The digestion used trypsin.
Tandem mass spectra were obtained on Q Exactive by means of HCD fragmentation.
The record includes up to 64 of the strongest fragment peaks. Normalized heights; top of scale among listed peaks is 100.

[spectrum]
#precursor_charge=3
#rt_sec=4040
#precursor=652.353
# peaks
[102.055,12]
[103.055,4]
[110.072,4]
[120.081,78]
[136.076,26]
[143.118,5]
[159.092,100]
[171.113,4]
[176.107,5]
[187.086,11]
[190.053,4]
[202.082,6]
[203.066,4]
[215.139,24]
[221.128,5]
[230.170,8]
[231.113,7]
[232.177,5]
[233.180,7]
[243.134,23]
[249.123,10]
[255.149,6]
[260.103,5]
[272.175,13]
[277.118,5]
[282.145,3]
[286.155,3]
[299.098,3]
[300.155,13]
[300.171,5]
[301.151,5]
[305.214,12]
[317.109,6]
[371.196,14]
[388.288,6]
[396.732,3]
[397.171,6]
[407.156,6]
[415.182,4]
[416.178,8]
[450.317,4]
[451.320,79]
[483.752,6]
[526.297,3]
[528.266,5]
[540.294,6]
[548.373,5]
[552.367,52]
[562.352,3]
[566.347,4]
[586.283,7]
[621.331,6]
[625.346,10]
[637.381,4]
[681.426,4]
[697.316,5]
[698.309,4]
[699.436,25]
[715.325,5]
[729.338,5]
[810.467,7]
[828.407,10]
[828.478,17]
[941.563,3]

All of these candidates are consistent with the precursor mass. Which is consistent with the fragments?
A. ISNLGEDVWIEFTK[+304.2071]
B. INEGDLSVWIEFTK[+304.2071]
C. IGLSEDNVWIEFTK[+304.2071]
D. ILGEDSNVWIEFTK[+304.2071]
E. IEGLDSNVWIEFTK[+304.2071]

(E)

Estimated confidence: high
Fragment matches:
| m/z | ion |
|---|---|
| 451.320 | y1 |
| 552.367 | y2 |
| 699.436 | y3 |
| 828.478 | y4 |
| 941.563 | y5 |
| 243.134 | b2 |
| 300.155 | b3 |
| 528.266 | b5 |
| 729.338 | b7 |
| 828.407 | b8 |
| 681.426 | y3-H2O |
| 810.467 | y4-H2O |
| 282.145 | b3-H2O |
| 215.139 | a2 |
| 143.118 | GL-CO internal |
| 171.113 | GL internal |
| 202.082 | SN internal |
| 203.066 | DS internal |
| 221.128 | FT-CO internal |
| 231.113 | FT-H2O internal |
| 249.123 | FT internal |
| 272.175 | WI-CO internal |
| 277.118 | EF internal |
| 286.155 | VW internal |
| 299.098 | DSN-H2O internal |
| 300.171 | WI internal |
| 301.151 | SNV internal |
| 317.109 | DSN internal |
| 415.182 | EGLD internal |
| 416.178 | DSNV internal |
| 102.055 | immonium E |
| 120.081 | immonium F |
| 159.092 | immonium W |
| 305.214 | tag ion |